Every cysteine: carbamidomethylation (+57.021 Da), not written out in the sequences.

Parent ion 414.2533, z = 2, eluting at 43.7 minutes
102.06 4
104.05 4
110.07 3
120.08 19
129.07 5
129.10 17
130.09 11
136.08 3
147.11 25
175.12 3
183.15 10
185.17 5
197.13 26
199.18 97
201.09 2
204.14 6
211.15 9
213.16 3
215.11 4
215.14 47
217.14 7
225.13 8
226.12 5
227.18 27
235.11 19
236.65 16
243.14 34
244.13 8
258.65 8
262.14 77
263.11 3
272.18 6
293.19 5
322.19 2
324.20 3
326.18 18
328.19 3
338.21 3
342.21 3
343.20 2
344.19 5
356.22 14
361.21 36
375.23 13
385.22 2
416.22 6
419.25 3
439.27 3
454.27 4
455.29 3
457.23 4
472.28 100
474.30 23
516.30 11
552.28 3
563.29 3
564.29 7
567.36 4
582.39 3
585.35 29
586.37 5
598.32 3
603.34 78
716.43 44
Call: EILPLDK (0.99)
Mods: none
Monoisotopic mass: 826.4800 Da
Neutral mass: 826.492 Da
Order not fixed by the main ion series: E1-I2
Assigned peaks: a1 (102.06), y1-H2O (129.10), y1-NH3 (130.09), y1 (147.11), internal-LP-CO (183.15), internal-IL-CO (199.18), internal-LP (211.15), a2 (215.14), b2-H2O (225.13), internal-IL (227.18), y4^2+ (236.65), b2 (243.14), y2-H2O (244.13), y2 (262.14), y5^2+ (293.19), internal-PLD (326.18), b3-H2O (338.21), b3 (356.22), y3 (375.23), y4-H2O (454.27), y4 (472.28), y5-H2O (567.36)

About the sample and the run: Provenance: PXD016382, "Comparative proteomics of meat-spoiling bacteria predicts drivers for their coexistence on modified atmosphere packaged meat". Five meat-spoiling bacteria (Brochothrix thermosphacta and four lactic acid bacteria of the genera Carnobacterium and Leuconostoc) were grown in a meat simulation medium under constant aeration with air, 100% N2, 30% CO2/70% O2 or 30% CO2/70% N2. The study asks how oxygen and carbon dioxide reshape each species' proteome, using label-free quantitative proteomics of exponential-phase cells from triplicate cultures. Experimental condition: material: bacterial cells; medium: meat simulation medium; time: exponential growth phase. For digestion, trypsin was used. The instrument in this experiment was Q Exactive HF-X; ions were fragmented by HCD.